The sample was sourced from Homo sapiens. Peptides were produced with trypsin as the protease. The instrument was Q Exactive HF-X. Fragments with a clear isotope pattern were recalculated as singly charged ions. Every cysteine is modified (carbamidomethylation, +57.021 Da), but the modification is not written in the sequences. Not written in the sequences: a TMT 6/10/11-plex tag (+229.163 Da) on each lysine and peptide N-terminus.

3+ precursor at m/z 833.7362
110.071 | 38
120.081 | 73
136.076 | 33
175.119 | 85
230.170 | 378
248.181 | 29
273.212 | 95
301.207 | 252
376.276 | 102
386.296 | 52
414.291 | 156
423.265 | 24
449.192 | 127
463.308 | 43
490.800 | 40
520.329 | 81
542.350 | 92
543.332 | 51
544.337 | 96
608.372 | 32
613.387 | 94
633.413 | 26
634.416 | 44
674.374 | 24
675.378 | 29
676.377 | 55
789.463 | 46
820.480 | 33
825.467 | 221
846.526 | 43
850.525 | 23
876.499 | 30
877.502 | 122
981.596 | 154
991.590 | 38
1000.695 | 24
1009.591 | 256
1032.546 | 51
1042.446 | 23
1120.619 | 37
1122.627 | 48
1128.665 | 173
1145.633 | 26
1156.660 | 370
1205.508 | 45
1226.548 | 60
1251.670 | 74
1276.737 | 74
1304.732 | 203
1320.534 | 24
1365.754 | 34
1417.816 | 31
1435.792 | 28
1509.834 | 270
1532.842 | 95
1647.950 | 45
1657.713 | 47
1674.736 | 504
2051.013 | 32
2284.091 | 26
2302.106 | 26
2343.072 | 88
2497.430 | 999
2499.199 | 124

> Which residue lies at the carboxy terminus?
Arginine [R].

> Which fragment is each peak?
| m/z | ion |
|---|---|
| 120.081 | immonium F |
| 136.076 | immonium Y |
| 175.119 | y1 |
| 230.170 | cleaved tag |
| 273.212 | a1 |
| 301.207 | b1 |
| 386.296 | a2 |
| 414.291 | b2 |
| 449.192 | y3 |
| 542.350 | b3 |
| 613.387 | b4 |
| 825.467 | b6 |
| 1042.446 | y8 |
| 1205.508 | y9 |
| 1320.534 | y10 |
| 1657.713 | y13-NH3 |
| 1674.736 | y13 |
| 2051.013 | b16 |
| 2499.199 | precursor |

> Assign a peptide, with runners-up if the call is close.
ALQAPDPTRDYFSLMDCNR, secure

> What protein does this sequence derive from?
Iron-sulfur cluster co-chaperone protein HscB (HSCB, Q8IWL3), residues 63 to 81.

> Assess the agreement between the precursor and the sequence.
The expected m/z is 833.7368, making the error -0.7 ppm.

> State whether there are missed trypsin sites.
The peptide has 1, after R9.